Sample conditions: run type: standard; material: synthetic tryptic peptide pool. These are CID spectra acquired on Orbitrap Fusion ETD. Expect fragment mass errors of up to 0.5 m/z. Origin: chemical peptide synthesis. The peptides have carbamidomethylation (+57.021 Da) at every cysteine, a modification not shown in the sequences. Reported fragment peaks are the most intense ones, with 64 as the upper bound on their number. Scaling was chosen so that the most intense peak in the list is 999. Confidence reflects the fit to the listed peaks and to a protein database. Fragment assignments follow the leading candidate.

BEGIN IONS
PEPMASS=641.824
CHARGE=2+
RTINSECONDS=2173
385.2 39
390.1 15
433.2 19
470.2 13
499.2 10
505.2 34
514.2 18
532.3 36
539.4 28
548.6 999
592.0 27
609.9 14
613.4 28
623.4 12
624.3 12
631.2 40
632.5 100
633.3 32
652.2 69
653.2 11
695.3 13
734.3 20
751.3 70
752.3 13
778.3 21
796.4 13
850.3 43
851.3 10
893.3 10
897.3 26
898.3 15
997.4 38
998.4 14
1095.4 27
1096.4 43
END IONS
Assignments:
390.1  y(3) +NEK
505.2  y(4) +D
652.2  y(5) +F
751.3  y(6) +V
850.3  y(7) +V
997.4  y(8) +M(+15.99)
1096.4  y(9) +V
548.6  y(9)++
532.3  b(5)
631.2  b(6) +V
778.3  b(7) +F
613.4  b(6)-H2O
632.5  parent-H2O++
653.2  y(5) M+1
752.3  y(6) M+1
851.3  y(7) M+1
998.4  y(8) M+1
Potential peptides:
  SVVM(+15.99)VVFDNEK [99%]
Share of listed intensity explained: 82% | Cleavages seen: 7 of 10 | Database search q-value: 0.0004 | Neutral mass: 1281.633 Da | Order taken from the database: S1-V2, N9-K11